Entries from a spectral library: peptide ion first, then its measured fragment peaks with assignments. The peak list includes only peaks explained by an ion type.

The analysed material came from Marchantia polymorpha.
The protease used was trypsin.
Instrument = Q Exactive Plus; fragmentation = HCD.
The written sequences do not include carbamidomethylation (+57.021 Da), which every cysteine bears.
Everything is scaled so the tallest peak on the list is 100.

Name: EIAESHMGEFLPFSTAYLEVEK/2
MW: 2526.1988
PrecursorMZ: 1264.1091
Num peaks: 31
129.102 13 y1-H2O
147.112 14 y1
258.143 16 y2-H2O
276.154 24 y2
375.222 28 y3
504.264 30 y4
617.347 24 y5
639.308 15 a6
649.290 24 b6-H2O
667.302 38 b6
770.348 10 a7
798.341 40 b7
851.448 12 y7
855.364 10 b8
865.396 16 b16-H2O++
952.501 9 y8
984.404 28 b9
999.485 21 y17++
1039.529 12 y9
1042.999 16 y18++
1131.472 37 b10
1143.034 14 y20++
1226.551 19 b11-H2O
1244.557 80 b11
1255.107 43 p-H2O++
1283.647 100 y11
1396.729 23 y12
1543.799 15 y13
1672.853 9 y14
1729.851 40 y15
1860.900 15 y16
Probability: 99%

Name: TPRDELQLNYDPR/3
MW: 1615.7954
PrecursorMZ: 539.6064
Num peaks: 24
101.071 10 immonium Q
102.055 2 immonium E
136.075 8 immonium Y
175.119 9 y1
228.134 3 int LN
254.161 2 y2-H2O
255.144 4 y2-NH3
272.171 100 y2
300.141 3 b5++
356.684 4 b6++
411.709 3 b7-H2O++
420.714 5 b7++
470.234 2 b4
550.258 3 y4
599.277 18 b5
611.309 2 int PRDEL
664.303 13 y5
684.364 2 a6
712.361 17 b6
739.372 3 int PRDELQ
777.386 10 y6
812.425 3 a7
840.419 20 b7
953.506 2 b8
Probability: 99%